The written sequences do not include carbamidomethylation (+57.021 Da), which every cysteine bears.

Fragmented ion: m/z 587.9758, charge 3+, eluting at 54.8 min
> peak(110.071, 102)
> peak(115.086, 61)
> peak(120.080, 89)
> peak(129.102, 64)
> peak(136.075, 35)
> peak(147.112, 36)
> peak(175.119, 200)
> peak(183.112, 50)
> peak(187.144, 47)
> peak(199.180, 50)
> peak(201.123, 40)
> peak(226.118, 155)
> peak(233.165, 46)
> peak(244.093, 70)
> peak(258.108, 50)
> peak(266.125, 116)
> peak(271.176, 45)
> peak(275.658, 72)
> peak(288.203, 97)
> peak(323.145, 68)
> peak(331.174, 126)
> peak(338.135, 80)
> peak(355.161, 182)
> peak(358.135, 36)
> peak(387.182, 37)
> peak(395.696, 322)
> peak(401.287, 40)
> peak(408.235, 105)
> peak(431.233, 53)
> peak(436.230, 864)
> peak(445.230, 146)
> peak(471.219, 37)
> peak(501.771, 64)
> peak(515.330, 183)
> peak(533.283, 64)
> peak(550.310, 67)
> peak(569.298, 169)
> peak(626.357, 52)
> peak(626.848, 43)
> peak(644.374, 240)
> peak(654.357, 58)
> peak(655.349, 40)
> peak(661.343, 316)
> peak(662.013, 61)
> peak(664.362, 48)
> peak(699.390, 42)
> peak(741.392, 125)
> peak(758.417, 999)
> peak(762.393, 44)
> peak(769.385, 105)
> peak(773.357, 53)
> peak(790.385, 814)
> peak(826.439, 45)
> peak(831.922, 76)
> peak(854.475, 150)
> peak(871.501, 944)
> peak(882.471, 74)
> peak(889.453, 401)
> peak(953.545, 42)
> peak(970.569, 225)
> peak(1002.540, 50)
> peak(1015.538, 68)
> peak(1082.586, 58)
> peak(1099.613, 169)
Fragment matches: {"imm. H": 110.071, "y1": 175.119, "int(PQ)": 226.118, "int(EN)": 244.093, "int(QE)": 258.108, "b2": 266.125, "y2-17": 271.176, "y2": 288.203, "b3": 323.145, "b6^2": 331.174, "int(PQE)": 355.161, "b7-17^2": 387.182, "b7^2": 395.696, "y3": 401.287, "a4": 408.235, "b4": 436.230, "b8^2": 445.230, "b9^2": 501.771, "y4": 515.330, "b5": 533.283, "y5-18": 626.357, "y5": 644.374, "y11-18^2": 654.357, "b6": 661.343, "y6-18": 741.392, "a7": 762.393, "b7-17": 773.357, "b7": 790.385, "y7-18": 854.475, "b8": 889.453, "y8-18": 953.545, "b9": 1002.540, "y9-18": 1082.586}
Peptide candidates: {"HQGLPQEVLN[+0.9840]ENLLR as its M+1 isotope": 0.90}
Modified residues: deamidation on N10 | Theoretical neutral mass: 1759.9217 Da | Share of listed intensity explained: 58% | Bond coverage: 13 of 14 | Species: Bos taurus

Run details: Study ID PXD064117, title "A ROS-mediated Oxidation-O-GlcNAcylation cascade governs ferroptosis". Taxonomy: Homo sapiens. FOXK2 immunoprecipitates digested by S-Trap with trypsin/LysC; OGT gel bands in-gel trypsin digested, C8 ZipTip cleanup. nanoAcquity UPLC C18 nanoLC on Orbitrap Fusion Lumos; HCD-product-dependent EThcD for FOXK2, HCD for OGT. The sample: material: immunoprecipitated FOXK2 protein; extract: FOXK2 immunoprecipitation, S-Trap digest. Proteins were digested with trypsin. The instrument in this experiment was Orbitrap Fusion Lumos; ions were fragmented by HCD.